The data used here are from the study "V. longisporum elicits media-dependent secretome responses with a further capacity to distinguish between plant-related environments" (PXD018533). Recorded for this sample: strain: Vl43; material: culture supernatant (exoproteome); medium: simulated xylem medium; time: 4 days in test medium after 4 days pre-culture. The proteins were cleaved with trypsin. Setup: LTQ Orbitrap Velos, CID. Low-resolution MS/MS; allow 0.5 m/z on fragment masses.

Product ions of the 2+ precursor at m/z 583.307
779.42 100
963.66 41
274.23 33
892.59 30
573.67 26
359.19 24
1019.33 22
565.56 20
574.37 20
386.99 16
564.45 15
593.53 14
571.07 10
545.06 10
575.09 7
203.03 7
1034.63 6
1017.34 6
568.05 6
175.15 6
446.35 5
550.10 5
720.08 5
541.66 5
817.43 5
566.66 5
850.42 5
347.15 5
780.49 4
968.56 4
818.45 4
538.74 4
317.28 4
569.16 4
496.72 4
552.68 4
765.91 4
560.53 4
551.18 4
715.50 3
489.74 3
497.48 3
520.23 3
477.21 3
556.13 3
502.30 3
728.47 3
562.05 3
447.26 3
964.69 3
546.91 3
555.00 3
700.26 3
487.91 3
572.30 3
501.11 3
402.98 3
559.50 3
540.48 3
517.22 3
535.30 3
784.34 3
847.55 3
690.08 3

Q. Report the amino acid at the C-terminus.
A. Residue: lysine (K).

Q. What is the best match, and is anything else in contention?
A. MAAIWFEGIK (0.99)

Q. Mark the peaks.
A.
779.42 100 [y6]
963.66 41 [y8]
274.23 33 [b3]
892.59 30 [y7]
573.67 26 [unknown]
359.19 24 [a4]
1019.33 22 [b9]
565.56 20 [unknown]
574.37 20 [precursor-18^2+]
386.99 16 [b4]
564.45 15 [unknown]
593.53 14 [y5]
571.07 10 [unknown]
545.06 10 [unknown]
575.09 7 [unknown]
203.03 7 [b2]
1034.63 6 [y9]
1017.34 6 [unknown]
568.05 6 [unknown]
175.15 6 [a2]
446.35 5 [y4]
550.10 5 [unknown]
720.08 5 [unknown]
541.66 5 [unknown]
817.43 5 [unknown]
566.66 5 [unknown]
850.42 5 [unknown]
347.15 5 [unknown]
780.49 4 [y6 isotope]
968.56 4 [unknown]
818.45 4 [unknown]
538.74 4 [unknown]
317.28 4 [y3]
569.16 4 [unknown]
496.72 4 [unknown]
552.68 4 [unknown]
765.91 4 [unknown]
560.53 4 [unknown]
551.18 4 [unknown]
715.50 3 [unknown]
489.74 3 [unknown]
497.48 3 [unknown]
520.23 3 [unknown]
477.21 3 [unknown]
556.13 3 [unknown]
502.30 3 [unknown]
728.47 3 [unknown]
562.05 3 [unknown]
447.26 3 [unknown]
964.69 3 [y8 isotope]
546.91 3 [unknown]
555.00 3 [unknown]
700.26 3 [unknown]
487.91 3 [unknown]
572.30 3 [unknown]
501.11 3 [unknown]
402.98 3 [unknown]
559.50 3 [unknown]
540.48 3 [unknown]
517.22 3 [unknown]
535.30 3 [unknown]
784.34 3 [unknown]
847.55 3 [unknown]
690.08 3 [unknown]

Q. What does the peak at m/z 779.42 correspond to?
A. The peak at m/z 779.42 belongs to y6, i.e. the last 6 residues (WFEGIK), charge 1+.